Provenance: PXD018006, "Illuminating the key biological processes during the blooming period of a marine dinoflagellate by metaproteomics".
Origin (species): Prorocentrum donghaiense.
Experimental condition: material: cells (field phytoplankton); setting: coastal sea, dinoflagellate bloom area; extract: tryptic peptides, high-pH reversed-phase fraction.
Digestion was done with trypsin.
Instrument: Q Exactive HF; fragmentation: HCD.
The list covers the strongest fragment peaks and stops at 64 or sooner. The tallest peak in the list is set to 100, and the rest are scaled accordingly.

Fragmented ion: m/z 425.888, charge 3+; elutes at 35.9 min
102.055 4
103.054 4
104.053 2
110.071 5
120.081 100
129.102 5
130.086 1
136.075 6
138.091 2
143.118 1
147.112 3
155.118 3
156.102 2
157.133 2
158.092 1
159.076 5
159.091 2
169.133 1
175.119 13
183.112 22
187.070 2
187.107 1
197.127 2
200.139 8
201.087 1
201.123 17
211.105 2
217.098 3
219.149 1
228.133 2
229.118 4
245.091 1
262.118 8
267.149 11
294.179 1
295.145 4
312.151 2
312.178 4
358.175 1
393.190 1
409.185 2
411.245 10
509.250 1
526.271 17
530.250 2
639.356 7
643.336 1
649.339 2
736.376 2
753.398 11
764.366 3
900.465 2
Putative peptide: EVFFNIDVHR, probability 99%
Modifications: none
Chemical formula: C59H86N16O16
Monoisotopic mass: 1274.6408 Da
Matched intensity: 74%
Backbone bonds with an ion: 8 of 9
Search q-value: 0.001
Observed mass: 1274.642 Da
Stretches of unproven order: E1-V2
Interpreted peaks:
ion	m/z
immonium F	120.081
a2	201.123
y4	526.271
y1	175.119
int(FF-CO)	267.149
y6	753.398
y3	411.245
int(NI-CO)	200.139
int(FN)	262.118
y5	639.356
immonium H	110.071
int(FF)	295.145
y2	312.178
a1	102.055
b2	229.118
int(NI)	228.133
y7	900.465
int(FFN)	409.185
b2-H2O	211.105
y6-NH3	736.376
y1-NH3	158.092
b3-H2O	358.175
y4-NH3	509.250